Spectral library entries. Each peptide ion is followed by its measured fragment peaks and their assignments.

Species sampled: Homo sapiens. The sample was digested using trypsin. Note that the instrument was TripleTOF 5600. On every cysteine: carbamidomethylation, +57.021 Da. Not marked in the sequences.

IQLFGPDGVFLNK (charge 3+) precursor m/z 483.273
- 521.32 | 1.00
- 261.16 | 0.61 [y2]
- 355.24 | 0.45 [b3]
- 828.46 | 0.35
- 242.15 | 0.33 [b2]
- 559.34 | 0.31
- 86.09 | 0.29
- 374.24 | 0.29 [y3]
- 502.30 | 0.29 [b4]
- 498.78 | 0.27
- 792.41 | 0.27 [y7]
- 120.08 | 0.25
- 270.11 | 0.23 [internal-GPD]
- 380.19 | 0.22
- 323.17 | 0.21
- 446.24 | 0.21 [internal-QLFG]
- 233.17 | 0.18
- 521.29 | 0.18
- 677.43 | 0.18
- 620.39 | 0.18
- 489.27 | 0.16
- 429.22 | 0.14
- 458.28 | 0.14
- 677.40 | 0.14 [y6]
- 927.53 | 0.14
- 602.36 | 0.13
- 375.21 | 0.13
- 401.22 | 0.13
- 1205.65 | 0.13
- 800.45 | 0.11
- 445.25 | 0.11 [y8(2+)]
- 604.31 | 0.11
- 810.44 | 0.11
- 129.10 | 0.11
- 771.42 | 0.11
- 213.08 | 0.11
- 226.11 | 0.11
- 243.14 | 0.11
- 327.13 | 0.11 [internal-GPDG]
- 474.26 | 0.11
Probability correct: 99%

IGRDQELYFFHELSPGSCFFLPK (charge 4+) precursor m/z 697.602
- 244.17 | 1.00 [y2]
- 868.44 | 0.97 [b14(2+)]
- 1269.65 | 0.62 [b10]
- 699.36 | 0.58
- 898.46 | 0.55 [y7]
- 768.37 | 0.48 [b12(2+)]
- 825.42 | 0.47
- 859.44 | 0.47
- 812.41 | 0.47 [b7]
- 812.44 | 0.42
- 975.51 | 0.42
- 86.09 | 0.42
- 699.33 | 0.41 [b6]
- 651.41 | 0.40
- 1052.57 | 0.39
- 651.39 | 0.36 [y5]
- 110.06 | 0.34
- 1037.50 | 0.33
- 1269.69 | 0.32
- 504.32 | 0.32 [y4]
- 703.86 | 0.32 [b11(2+)]
- 526.77 | 0.31 [y9(2+)]
- 955.49 | 0.31
- 922.49 | 0.29
- 1122.54 | 0.28 [b9]
- 768.40 | 0.28
- 955.44 | 0.28
- 1241.68 | 0.27
- 945.46 | 0.27 [b16(2+)]
- 761.38 | 0.26
- 442.24 | 0.26 [b4]
- 859.93 | 0.26
- 226.15 | 0.26 [y2-H2O]
- 809.38 | 0.26
- 923.43 | 0.26
- 1241.63 | 0.26 [a10]
- 1122.60 | 0.25
- 455.18 | 0.24 [internal-CFF]
- 570.30 | 0.24 [b5]
- 988.49 | 0.24 [y16(2+)]
Probability correct: 99%

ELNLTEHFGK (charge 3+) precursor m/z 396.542
- 359.68 | 1.00 [y6(2+)]
- 197.13 | 0.75
- 502.30 | 0.71
- 339.16 | 0.58 [b3-H2O]
- 86.10 | 0.52 [immonium L/I]
- 473.25 | 0.50 [y8(2+)]
- 464.74 | 0.46 [y8-NH3(2+)]
- 718.36 | 0.45 [y6]
- 535.30 | 0.41
- 339.18 | 0.39
- 488.27 | 0.38 [y4]
- 215.13 | 0.31 [a2]
- 200.14 | 0.31
- 384.86 | 0.30
- 416.22 | 0.28 [y7(2+)]
- 387.27 | 0.26
- 541.80 | 0.24
- 617.30 | 0.24 [y5]
- 351.20 | 0.24 [y3]
- 225.12 | 0.23 [b2-H2O]
- 424.25 | 0.19
- 390.54 | 0.18 [parent-H2O(3+)]
- 285.13 | 0.18
- 388.24 | 0.17
- 572.26 | 0.17
- 485.27 | 0.17
- 622.36 | 0.17
- 288.21 | 0.17
- 473.28 | 0.15
- 718.38 | 0.15
- 352.68 | 0.14
- 475.26 | 0.14
- 515.22 | 0.14
- 672.40 | 0.13
- 311.17 | 0.13
- 573.28 | 0.13
- 502.32 | 0.13
- 554.25 | 0.13
- 617.33 | 0.13
- 361.54 | 0.12
Probability correct: 99%